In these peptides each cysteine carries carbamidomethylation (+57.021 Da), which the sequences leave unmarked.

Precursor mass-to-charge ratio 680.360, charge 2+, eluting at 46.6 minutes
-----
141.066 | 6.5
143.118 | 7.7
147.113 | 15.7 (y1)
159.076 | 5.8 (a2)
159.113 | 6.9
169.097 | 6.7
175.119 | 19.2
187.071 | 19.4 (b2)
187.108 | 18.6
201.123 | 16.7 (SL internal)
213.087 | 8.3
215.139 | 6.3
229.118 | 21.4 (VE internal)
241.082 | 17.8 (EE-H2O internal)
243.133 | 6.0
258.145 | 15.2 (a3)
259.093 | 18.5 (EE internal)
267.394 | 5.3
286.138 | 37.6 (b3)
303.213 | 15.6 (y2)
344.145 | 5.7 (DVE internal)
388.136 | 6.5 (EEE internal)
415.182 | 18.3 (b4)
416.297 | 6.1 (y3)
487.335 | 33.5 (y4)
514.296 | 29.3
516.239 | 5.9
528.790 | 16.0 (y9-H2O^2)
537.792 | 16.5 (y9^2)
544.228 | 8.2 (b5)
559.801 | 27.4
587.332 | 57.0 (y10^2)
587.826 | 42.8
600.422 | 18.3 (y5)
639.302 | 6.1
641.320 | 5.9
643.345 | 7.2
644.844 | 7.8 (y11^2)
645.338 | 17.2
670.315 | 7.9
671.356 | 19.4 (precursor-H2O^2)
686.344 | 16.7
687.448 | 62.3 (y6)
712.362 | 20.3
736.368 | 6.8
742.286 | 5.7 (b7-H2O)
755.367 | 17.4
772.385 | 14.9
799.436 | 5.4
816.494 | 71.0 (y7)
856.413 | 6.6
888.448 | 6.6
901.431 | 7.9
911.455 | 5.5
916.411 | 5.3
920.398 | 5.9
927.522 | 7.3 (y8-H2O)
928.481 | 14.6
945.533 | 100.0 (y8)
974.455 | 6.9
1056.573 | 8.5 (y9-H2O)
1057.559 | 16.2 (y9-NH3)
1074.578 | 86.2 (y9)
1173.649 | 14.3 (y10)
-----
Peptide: ADVEEESLALRK
Certainty: 0.99
Runners-up: nothing close
Modified residues: none
Calculated mass: 1358.7042 Da

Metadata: The sample comes from Homo sapiens. Recorded for this sample: strain: NB4; material: cells; medium: RPMI-1640; method: label-free nanoLC-MS/MS, Q Exactive, Top10 HCD. Enzymatic digestion was performed using trypsin. MS/MS fragmentation: HCD.